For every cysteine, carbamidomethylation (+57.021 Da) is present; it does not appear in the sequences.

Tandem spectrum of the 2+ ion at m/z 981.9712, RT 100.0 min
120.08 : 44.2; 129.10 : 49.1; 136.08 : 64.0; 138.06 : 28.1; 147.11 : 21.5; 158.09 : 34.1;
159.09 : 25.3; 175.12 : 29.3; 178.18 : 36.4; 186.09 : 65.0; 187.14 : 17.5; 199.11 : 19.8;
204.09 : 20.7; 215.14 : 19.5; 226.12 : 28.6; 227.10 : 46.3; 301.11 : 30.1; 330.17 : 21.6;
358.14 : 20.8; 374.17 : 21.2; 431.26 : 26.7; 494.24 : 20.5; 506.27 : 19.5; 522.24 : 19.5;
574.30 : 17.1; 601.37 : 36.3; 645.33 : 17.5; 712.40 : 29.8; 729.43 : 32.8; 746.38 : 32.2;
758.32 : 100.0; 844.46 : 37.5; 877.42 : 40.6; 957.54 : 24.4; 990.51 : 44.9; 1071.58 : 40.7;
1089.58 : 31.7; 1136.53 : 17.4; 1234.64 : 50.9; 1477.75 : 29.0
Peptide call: NADGQGWYNLDQGLNGIK
How sure: 99%
Mods: none
Molecular formula: C85H127N25O29
Monoisotopic mass: 1961.9232 Da
Mass error: +2.4 ppm
Backbone bonds with an ion: 12 of 17
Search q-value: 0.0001
Neutral mass: 1961.928 Da
Order not fixed by the main ion series: N1-A2, G6-W7, G13-L14, N15-I17
Fragment annotation:
- y1 +K, 147.11
- y4 +NGI, 431.26
- y6 +GL, 601.37
- y7 +Q, 729.43
- y8 +D, 844.46
- y9 +L, 957.54
- y10 +N, 1071.58
- y11 +Y, 1234.64
- y13 +GW, 1477.75
- b2 +NA, 186.09
- b3 +D, 301.11
- b4 +G, 358.14
- y1-H2O, 129.10
- y7-NH3, 712.40
- a2, 158.09
- Y immonium, 136.08
- W immonium, 159.09

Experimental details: Peptides were produced with trypsin as the protease. Spectra were acquired by HCD fragmentation; the instrument was Orbitrap Fusion Lumos.